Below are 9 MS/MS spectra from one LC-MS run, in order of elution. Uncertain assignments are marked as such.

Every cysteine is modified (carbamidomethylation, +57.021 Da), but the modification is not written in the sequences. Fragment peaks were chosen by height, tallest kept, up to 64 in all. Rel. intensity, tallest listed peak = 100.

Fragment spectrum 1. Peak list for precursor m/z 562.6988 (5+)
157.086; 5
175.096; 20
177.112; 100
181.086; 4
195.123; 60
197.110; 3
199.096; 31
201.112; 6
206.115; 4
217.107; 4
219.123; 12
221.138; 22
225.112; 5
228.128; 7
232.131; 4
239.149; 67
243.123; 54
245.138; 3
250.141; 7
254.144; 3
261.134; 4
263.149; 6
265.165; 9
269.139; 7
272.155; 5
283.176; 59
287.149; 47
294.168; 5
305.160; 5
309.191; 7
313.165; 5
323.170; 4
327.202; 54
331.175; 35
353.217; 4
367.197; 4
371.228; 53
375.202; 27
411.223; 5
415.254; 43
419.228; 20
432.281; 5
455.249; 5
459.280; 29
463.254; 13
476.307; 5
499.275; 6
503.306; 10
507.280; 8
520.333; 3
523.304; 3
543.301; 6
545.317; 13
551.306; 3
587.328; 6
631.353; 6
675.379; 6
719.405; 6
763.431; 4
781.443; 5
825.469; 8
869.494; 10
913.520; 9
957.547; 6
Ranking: not identified
Precursor neutral mass: 2808.458 Da

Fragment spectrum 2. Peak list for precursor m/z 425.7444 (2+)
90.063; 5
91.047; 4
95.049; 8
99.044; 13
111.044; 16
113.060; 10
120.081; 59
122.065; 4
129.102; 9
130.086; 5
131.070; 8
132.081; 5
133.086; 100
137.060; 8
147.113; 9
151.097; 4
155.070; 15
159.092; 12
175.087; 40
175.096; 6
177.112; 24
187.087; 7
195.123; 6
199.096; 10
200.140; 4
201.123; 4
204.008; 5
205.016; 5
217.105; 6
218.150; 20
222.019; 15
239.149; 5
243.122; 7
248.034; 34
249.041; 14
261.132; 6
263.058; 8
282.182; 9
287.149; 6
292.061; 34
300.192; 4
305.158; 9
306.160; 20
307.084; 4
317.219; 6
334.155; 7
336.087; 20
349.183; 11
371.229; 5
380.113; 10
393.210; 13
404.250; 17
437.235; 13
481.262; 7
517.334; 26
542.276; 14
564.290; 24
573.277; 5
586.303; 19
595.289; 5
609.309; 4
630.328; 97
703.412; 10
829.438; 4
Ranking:
1) FWLSVAK	0.95
Formula: C43H63N9O9 | Explained intensity: 24% | Organism: Drosophila melanogaster | Precursor neutral mass: 849.474 Da | Order taken from the database: none
Annotated peaks: 147.113 y1 | 218.150 y2 | 317.219 y3 | 404.250 y4 | 517.334 y5 | 703.412 y6 | 334.155 b2 | 129.102 y1-18 | 130.086 y1-17 | 200.140 y2-18 | 201.123 y2-17 | 300.192 y3-17 | 306.160 a2 | 371.229 LSVA internal | 120.081 Imm-F | 159.092 Imm-W

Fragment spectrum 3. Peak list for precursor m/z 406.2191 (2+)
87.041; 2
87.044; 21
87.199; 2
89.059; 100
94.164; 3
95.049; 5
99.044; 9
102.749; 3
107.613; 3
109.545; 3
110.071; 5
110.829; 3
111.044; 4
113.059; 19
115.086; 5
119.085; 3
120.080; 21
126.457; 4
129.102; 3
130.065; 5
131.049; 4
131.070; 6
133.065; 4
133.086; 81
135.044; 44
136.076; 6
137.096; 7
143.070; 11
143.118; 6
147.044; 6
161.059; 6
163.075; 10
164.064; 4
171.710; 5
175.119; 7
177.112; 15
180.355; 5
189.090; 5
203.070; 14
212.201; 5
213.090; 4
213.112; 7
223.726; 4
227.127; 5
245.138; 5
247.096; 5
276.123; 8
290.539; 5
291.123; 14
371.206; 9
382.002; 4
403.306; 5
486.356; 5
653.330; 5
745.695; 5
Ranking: not identified
Precursor neutral mass: 810.424 Da

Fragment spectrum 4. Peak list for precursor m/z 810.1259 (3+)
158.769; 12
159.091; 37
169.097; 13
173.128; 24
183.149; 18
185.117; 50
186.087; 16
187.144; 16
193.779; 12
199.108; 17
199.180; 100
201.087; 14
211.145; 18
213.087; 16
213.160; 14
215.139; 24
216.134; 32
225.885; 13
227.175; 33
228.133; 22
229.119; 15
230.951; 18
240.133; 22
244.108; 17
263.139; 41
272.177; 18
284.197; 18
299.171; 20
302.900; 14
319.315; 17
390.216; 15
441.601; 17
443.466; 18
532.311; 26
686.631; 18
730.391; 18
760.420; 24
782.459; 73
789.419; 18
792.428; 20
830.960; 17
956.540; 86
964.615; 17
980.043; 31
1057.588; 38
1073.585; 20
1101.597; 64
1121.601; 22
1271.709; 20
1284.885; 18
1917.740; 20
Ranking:
1) LIGWGQIFGGKTITPVLDSQVAK	0.90
Formula: C113H182N28O31 | Explained intensity: 41% | Organism: Drosophila melanogaster | Precursor neutral mass: 2427.356 Da | Order taken from the database: G5-I7, F8-K11, T12-I13, P15-V16, L17-D18, S19-K23
Annotated peaks: 532.311 y5 | 760.420 y7 | 956.540 y9 | 1057.588 y10 | 1271.709 y12 | 830.960 y16^2 | 980.043 y19^2 | 1101.597 y21^2 | 227.175 b2 | 284.197 b3 | 199.180 a2 | 299.171 GQI internal | 390.216 FGGK internal | 159.091 Imm-W

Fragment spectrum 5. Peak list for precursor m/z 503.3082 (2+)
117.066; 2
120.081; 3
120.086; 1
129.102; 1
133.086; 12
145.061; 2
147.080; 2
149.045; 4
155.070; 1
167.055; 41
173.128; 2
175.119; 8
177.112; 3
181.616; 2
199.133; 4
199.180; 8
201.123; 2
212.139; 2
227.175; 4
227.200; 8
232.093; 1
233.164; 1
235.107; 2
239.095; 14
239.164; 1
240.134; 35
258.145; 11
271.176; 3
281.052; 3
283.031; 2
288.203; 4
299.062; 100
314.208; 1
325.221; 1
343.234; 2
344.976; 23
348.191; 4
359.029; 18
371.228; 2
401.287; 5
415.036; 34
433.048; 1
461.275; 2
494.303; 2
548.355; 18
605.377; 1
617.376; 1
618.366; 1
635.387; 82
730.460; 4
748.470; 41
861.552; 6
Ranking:
1) GSLLSFLLR	0.99
Formula: C47H80N12O12 | Explained intensity: 48% | Precursor neutral mass: 1004.602 Da | Order taken from the database: G1-S2
Annotated peaks: 175.119 y1 | 288.203 y2 | 401.287 y3 | 548.355 y4 | 635.387 y5 | 748.470 y6 | 861.552 y7 | 145.061 b2 | 258.145 b3 | 371.228 b4 | 271.176 y2-17 | 617.376 y5-18 | 618.366 y5-17 | 730.460 y6-18 | 240.134 b3-18 | 117.066 a2 | 343.234 a4 | 494.303 precursor-18^2 | 173.128 SL-28 internal | 199.180 LL-28 internal | 201.123 SL internal | 227.175 LL internal | 235.107 SF internal | 314.208 SLL internal | 348.191 LSF internal | 461.275 LLSF internal | 120.081 Imm-F

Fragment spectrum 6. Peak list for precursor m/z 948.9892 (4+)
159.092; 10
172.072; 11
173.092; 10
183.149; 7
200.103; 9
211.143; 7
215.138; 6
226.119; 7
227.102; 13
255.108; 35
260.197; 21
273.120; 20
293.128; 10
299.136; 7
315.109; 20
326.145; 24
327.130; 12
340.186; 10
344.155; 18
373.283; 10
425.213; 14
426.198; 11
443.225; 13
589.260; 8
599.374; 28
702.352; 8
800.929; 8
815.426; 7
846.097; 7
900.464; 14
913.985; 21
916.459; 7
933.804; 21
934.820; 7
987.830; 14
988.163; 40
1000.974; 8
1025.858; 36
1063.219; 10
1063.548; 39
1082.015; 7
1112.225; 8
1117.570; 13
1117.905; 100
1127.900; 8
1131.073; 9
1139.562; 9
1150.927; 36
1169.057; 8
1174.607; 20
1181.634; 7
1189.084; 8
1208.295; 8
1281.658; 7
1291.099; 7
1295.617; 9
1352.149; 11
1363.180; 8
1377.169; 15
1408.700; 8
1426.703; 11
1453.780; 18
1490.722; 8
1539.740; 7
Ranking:
1) GNTAVYLLYTYTRICSIARNSGEDFTNLPEILK	0.90
Formula: C169H266N44O53S | Explained intensity: 35% | Organism: Drosophila melanogaster | Precursor neutral mass: 3791.928 Da | Order taken from the database: G1-N2, Y9-I14, C15-L28, P29-E30, L32-K33
Annotated peaks: 260.197 y2 | 373.283 y3 | 599.374 y5 | 987.830 y25^3 | 1063.219 y27^3 | 1117.570 y28^3 | 172.072 b2 | 273.120 b3 | 344.155 b4 | 443.225 b5 | 815.426 b14^2 | 255.108 b3-18 | 326.145 b4-18 | 327.130 b4-17 | 425.213 b5-18 | 426.198 b5-17 | 589.260 b6-17 | 702.352 b7-17 | 340.186 LPE internal | 988.163 y25^3 iso1

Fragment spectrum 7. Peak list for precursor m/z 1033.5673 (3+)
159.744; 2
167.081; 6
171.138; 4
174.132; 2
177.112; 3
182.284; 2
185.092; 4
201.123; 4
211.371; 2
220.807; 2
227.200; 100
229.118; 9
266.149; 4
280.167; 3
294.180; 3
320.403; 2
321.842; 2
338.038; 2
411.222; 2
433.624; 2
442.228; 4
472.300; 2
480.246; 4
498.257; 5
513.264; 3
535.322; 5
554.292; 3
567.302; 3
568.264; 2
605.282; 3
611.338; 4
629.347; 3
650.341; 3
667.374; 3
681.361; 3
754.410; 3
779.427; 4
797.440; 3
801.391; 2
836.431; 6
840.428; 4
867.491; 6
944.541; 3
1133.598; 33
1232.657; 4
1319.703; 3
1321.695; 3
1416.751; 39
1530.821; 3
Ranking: unknown
Precursor neutral mass: 3097.680 Da
Several fragments fit a peptide of similar m/z: EVISSLSVSPSGLAQLLPSVPSIWDQLFK, charge 3, m/z 1033.23; its peaks: 229.118 b2 | 294.180 y2 | 535.322 y4 | 629.347 b6 | 836.431 y6 | 1133.598 y9 | 1319.703 y11 | 1416.751 y12

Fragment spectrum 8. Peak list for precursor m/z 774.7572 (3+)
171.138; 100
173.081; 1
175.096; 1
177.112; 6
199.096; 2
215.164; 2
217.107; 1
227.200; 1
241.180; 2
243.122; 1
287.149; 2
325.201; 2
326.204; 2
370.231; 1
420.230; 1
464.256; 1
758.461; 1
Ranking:
1) GM[Oxidation]AAGGIIGGFLGGVAGVTSLLLM[Oxidation]K	0.55
2) anything else	0.45
Precursor neutral mass: 2321.250 Da
Annotated peaks: nothing assigned

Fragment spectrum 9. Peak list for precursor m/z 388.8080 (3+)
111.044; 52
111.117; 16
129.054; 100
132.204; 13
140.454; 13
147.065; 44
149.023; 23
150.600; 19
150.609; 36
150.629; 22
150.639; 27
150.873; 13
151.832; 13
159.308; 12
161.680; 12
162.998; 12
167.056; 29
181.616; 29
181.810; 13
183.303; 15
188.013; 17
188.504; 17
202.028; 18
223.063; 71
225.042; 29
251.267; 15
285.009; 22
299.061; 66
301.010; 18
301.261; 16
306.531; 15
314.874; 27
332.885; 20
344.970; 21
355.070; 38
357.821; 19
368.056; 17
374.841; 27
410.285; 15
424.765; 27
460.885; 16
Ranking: none found
Precursor neutral mass: 1163.402 Da

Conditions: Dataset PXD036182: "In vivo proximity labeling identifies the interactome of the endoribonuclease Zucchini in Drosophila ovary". The sample comes from Drosophila melanogaster. TurboID proximity labeling in Drosophila ovaries was used to map the proximal proteome of the piRNA biogenesis endoribonuclease Zucchini (Zuc). Biotinylated peptides from ovaries expressing Zuc-TurboID were compared with a control TurboID construct, here a nuclear export signal (NES) TurboID. The protease here was trypsin. Fragment spectra were generated by HCD and measured on Orbitrap Eclipse.